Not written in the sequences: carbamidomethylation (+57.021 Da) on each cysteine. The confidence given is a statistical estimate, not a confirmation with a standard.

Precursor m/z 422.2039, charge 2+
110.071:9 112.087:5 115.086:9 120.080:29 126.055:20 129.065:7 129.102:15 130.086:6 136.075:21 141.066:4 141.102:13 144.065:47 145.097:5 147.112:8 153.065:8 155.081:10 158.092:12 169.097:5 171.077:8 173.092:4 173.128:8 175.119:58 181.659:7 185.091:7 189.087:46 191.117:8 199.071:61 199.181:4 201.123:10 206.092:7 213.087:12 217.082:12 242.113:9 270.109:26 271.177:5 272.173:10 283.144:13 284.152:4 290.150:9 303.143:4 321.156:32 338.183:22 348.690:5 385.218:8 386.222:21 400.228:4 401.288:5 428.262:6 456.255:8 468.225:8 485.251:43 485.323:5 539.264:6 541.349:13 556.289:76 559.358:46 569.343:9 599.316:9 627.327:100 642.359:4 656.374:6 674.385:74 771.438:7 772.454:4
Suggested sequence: DTAAFYR, 99%
PTMs: none; Mass error: +1.2 ppm; Backbone bonds with an ion: 5 of 6; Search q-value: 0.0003; Protein match: Putative amidase AmiC (amiC, P9WQ95); Position in protein: 226-232; Taxon: Mycobacterium tuberculosis; Order not shown by the fragments: D1-T2
Peak annotations: 112.09 [immonium R-17], 120.08 [immonium F], 136.08 [immonium Y], 145.10 [int TA-28], 155.08 [int TA-18], 158.09 [y_1-17], 173.09 [int TA], 175.12 [y_1], 189.09 [a_2], 199.07 [b_2-18], 217.08 [b_2], 270.11 [b_3-18], 290.15 [int AAF], 321.16 [y_2-17], 338.18 [y_2], 468.23 [y_3-17], 485.25 [y_3], 539.26 [y_4-17], 556.29 [y_4], 627.33 [y_5]

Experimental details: The sample comes from Mycobacterium tuberculosis H37Rv. The digestion used trypsin. What were the spectra measured on? Orbitrap Eclipse.